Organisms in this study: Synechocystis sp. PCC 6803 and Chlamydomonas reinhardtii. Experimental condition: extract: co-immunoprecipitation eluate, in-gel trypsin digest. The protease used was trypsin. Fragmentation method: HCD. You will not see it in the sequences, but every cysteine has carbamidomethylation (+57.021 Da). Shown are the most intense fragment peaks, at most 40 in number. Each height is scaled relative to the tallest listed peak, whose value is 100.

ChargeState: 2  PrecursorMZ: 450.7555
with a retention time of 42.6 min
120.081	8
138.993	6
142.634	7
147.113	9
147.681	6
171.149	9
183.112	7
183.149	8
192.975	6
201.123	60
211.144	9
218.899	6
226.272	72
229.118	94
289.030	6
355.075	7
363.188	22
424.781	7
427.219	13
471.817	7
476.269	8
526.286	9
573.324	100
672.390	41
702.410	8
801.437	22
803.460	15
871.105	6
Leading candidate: VEVPLSEK (99%)
Mods: none
Elemental formula: C40H69N9O14
Error: +0.1 ppm
Intensity explained: 67%
Bonds covered: 6 of 7
Source protein: Uncharacterized protein (CHLRE_12g509750v5, A8IKI9)
Position in protein: 49-56
Species: Chlamydomonas reinhardtii
Order not shown by the fragments: S6-E7
Annotated peaks: y1 (147.113), internal PL-CO (183.149), a2 (201.123), internal PL (211.144), b2 (229.118), y3 (363.188), internal PLSE (427.219), y4 (476.269), y5 (573.324), y6 (672.390), y7 (801.437)